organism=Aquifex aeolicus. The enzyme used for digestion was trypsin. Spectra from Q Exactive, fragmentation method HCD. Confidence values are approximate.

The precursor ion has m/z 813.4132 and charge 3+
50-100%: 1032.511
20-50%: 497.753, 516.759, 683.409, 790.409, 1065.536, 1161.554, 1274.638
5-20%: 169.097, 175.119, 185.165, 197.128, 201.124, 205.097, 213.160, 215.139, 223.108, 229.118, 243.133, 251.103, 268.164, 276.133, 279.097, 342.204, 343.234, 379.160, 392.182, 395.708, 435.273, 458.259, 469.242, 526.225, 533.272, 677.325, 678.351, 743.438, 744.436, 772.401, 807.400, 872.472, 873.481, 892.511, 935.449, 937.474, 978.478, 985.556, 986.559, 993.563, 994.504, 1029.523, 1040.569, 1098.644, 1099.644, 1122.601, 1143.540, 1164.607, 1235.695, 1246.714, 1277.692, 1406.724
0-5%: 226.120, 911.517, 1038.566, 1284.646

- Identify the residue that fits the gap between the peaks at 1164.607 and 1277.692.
  For a gap of 113.085, the match is leucine or isoleucine (L/I), with residue mass 113.084.

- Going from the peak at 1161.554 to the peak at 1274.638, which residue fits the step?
  The peaks are 113.084 apart, matching leucine or isoleucine (L/I) with residue mass 113.084.

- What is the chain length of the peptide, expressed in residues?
  It contains 21 residues.

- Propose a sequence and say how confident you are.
  HPEAEIIFGAVLEPQEQDFIR
Confidence: almost certain, 99%

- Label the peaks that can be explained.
  175.119 [y1], 435.273 [y3], 678.351 [y5], 807.400 [y6], 1032.511 [y8], 516.759 [y8 2+], 1161.554 [y9], 1274.638 [y10], 677.325 [b6], 790.409 [b7], 395.708 [b7 2+], 937.474 [b8], 469.242 [b8 2+], 994.504 [b9], 497.753 [b9 2+], 1065.536 [b10], 533.272 [b10 2+], 1164.607 [b11], 1277.692 [b12], 1406.724 [b13], 1143.540 [y9-H2O], 1029.523 [y18-NH3 2+], 772.401 [b7-H2O], 185.165 [internal VL-CO], 205.097 [internal FG], 213.160 [internal VL], 215.139 [internal EI-CO], 226.120 [internal PQ], 243.133 [internal EI], 276.133 [internal FGA], 342.204 [internal VLE]

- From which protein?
  Cell division protein FtsZ (ftsZ, O66809), residues 284 to 304.